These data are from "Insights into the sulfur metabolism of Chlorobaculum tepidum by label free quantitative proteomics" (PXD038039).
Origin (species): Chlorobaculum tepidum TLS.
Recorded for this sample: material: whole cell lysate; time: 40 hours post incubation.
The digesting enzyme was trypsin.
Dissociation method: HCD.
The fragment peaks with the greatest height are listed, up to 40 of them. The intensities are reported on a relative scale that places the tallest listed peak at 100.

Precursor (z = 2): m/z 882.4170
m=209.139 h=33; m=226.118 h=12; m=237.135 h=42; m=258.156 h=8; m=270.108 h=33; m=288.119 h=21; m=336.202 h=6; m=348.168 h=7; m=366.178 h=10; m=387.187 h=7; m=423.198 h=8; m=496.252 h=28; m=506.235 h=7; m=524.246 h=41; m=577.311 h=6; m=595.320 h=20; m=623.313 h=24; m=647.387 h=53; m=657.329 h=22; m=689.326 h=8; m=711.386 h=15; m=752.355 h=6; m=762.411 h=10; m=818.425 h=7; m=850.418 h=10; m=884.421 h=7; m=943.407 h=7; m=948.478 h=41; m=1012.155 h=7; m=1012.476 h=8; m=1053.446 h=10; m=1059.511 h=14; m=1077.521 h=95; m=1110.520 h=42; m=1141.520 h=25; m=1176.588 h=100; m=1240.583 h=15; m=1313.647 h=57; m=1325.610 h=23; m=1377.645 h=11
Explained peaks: y2-CH4SO (258.16) | b3-H2O (270.11) | b3 (288.12) | int(VHV) (336.20) | int(EVH-H2O) (348.17) | int(EVH) (366.18) | b4 (387.19) | int(HVEG) (423.20) | a5 (496.25) | b5-H2O (506.24) | b5 (524.25) | a6 (595.32) | b6 (623.31) | y5-CH4SO (647.39) | y11-CH4SO++ (657.33) | y11++ (689.33) | y5 (711.39) | b7 (752.36) | y6-CH4SO (762.41) | p-CH4SO++ (850.42) | y8-CH4SO (948.48) | y8 (1012.48) | b10 (1053.45) | y9-CH4SO (1077.52) | y9 (1141.52) | y10-CH4SO (1176.59) | y10 (1240.58) | y11-CH4SO (1313.65) | y11 (1377.65)
Candidates:
#1 GTEVHVEGEDYLIM[Oxidation]R: very likely
Elemental formula: C75H118N20O27S | Precursor mass error: -0.1 ppm | Bond coverage: 6 of 14 | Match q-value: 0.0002 | Specificity: one end was not made by the enzyme | Order not fixed by the main ion series: G1-E3, G8-D10, Y11-R15